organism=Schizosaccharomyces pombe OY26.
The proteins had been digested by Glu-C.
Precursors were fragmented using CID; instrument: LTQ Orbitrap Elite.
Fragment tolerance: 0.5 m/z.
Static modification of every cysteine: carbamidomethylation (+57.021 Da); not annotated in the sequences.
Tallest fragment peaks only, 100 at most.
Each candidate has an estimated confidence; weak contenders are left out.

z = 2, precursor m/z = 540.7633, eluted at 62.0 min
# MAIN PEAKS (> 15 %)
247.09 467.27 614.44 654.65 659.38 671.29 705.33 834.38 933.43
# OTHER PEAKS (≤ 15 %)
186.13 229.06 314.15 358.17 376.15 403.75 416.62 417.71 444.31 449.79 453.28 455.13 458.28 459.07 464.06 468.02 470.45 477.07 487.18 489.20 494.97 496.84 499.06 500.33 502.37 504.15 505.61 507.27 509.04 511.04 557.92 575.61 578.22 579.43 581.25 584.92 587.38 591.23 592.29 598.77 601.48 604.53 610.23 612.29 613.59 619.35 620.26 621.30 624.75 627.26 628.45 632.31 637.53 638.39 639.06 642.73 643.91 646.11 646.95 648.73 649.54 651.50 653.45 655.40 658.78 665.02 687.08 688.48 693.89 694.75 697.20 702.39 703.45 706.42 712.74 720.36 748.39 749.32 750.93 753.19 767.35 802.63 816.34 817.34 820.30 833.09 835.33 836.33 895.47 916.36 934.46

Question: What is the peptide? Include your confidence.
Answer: NAKYDIEVE - near certain

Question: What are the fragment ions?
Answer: {"229.06": "y2-H2O", "247.09": "y2", "314.15": "b3", "358.17": "y3-H2O", "376.15": "y3", "417.71": "b7(2+)", "467.27": "b8(2+)", "489.20": "y4", "592.29": "b5", "705.33": "b6", "706.42": "b6 M+1", "767.35": "y6", "816.34": "b7-H2O", "834.38": "b7", "835.33": "b7 M+1", "895.47": "y7", "933.43": "b8", "934.46": "b8 M+1"}

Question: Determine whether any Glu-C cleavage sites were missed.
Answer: Missed after E7; count 1.

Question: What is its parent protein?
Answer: 3-isopropylmalate dehydratase (leu2, O14289), residues 282 to 290.

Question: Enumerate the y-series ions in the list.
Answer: y2, y3, y4, y6 and y7.

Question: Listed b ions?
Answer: b3, b5, b6, b7 and b8.